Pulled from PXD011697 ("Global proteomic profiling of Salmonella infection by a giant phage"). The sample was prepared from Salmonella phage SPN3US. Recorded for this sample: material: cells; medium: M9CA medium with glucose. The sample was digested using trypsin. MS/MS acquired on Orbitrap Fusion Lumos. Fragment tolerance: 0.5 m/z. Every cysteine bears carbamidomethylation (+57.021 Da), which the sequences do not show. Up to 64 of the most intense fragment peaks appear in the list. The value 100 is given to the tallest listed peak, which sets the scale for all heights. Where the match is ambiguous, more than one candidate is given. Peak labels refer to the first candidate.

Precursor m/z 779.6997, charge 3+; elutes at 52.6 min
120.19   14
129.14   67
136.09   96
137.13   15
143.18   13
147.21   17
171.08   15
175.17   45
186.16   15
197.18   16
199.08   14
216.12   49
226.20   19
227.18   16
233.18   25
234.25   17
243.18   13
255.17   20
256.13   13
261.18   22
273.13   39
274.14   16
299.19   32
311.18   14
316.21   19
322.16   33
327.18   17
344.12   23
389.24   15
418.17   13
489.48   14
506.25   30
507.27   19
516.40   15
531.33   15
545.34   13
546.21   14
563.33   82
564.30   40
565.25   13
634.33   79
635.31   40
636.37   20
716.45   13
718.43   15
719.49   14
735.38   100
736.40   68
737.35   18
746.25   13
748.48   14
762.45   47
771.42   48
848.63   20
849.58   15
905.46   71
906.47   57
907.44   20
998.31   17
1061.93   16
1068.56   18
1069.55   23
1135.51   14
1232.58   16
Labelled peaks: 735.38 [y7], 136.09 [imm(Y)], 563.33 [y5], 634.33 [y6], 905.46 [y9], 216.12 [b2], 175.17 [y1], 564.30 [y5 M+1], 273.13 [b3], 506.25 [y4], 344.12 [b4], 255.17 [b3-H2O], 316.21 [a4], 1068.56 [y10], 327.18 [b4-NH3], 1061.93 [y20^2], 199.08 [b2-NH3], 746.25 [y21^3]
Match: TNGAGDYNKGQYYGITAGPAYR
Confidence in the match: 99%
Modified residues: none
Molecular formula: C103H149N29O34
Theoretical neutral mass: 2336.0822 Da
Precursor mass error: -2.1 ppm
Matched intensity: 44%
Backbone bonds with an ion: 11 of 21
Residues the ladder does not order: G5-Y12, G14-I15, P19-Y21